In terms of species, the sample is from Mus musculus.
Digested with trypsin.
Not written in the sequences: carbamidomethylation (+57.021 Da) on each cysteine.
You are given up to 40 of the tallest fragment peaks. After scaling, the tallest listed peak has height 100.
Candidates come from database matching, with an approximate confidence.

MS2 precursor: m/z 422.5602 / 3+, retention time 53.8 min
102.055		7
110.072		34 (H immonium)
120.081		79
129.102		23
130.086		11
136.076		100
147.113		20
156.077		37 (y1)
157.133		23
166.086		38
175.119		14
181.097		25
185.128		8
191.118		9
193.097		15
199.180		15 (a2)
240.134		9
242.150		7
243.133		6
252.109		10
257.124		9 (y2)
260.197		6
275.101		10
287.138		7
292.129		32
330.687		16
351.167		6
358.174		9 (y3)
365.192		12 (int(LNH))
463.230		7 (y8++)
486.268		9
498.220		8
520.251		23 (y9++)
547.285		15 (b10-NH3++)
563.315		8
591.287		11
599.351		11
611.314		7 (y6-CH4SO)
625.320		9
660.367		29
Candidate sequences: {"ILNHIM(ox)AVTTH": 0.95, "ILNH(ox)IMAVTTH": 0.05}
The peaks do not settle the modification site.
Formula: C55H92N16O16S; Theoretical neutral mass: 1264.6598 Da; Error: -0.8 ppm; Matched intensity: 23%; Bond coverage: 5 of 10; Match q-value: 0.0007; Protein match: NADH dehydrogenase [ubiquinone] iron-sulfur protein 2, mitochondrial (Ndufs2, Q91WD5); Location: 180-190; Taxon: Mus musculus; Observed mass: 1264.659 Da; Termini: one end was not made by the enzyme